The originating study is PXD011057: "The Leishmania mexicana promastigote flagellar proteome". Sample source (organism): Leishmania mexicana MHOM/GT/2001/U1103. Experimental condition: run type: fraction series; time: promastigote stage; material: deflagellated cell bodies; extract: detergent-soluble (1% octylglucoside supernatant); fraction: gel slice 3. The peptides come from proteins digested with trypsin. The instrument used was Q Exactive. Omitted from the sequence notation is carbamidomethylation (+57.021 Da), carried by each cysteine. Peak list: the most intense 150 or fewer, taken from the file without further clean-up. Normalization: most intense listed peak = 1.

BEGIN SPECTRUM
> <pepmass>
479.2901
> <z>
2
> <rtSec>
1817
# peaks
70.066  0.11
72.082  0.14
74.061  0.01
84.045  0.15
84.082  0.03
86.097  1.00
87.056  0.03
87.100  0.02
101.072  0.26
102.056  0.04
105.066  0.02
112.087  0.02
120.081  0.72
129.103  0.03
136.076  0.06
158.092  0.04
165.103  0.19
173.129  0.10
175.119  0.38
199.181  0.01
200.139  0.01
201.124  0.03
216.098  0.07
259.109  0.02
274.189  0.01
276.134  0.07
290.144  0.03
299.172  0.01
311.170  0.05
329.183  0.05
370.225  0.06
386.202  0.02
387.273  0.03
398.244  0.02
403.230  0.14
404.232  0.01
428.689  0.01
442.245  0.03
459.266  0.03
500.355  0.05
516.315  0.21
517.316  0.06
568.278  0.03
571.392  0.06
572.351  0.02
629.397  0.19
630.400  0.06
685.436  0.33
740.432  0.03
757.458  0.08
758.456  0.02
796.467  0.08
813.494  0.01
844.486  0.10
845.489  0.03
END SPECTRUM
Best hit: LSQLILDR
Conf.: 99%
PTMs: none; Elemental formula: C42H76N12O13; Theoretical neutral mass: 956.5655 Da; Error: +0.2 ppm; Explained intensity: 59%; Bond coverage: 7 of 7; Neutral mass: 956.566 Da
Explained peaks: imm Q-NH3 at 84.045, imm L/I at 86.097, imm L/I iso1 at 87.100, imm Q at 101.072, imm R-NH3 at 112.087, y1-NH3 at 158.092, a2 at 173.129, y1 at 175.119, b2 at 201.124, SQ internal at 216.098, y2 at 290.144, b3-H2O at 311.170, b3 at 329.183, y6-H2O(2+) at 370.225, y3-NH3 at 386.202, y3 at 403.230, y3 iso1 at 404.232, y4 at 516.315, y4 iso1 at 517.316, y5 at 629.397, y5 iso1 at 630.400, y6-NH3 at 740.432, y6 at 757.458, y6 iso1 at 758.456, y7 at 844.486, y7 iso1 at 845.489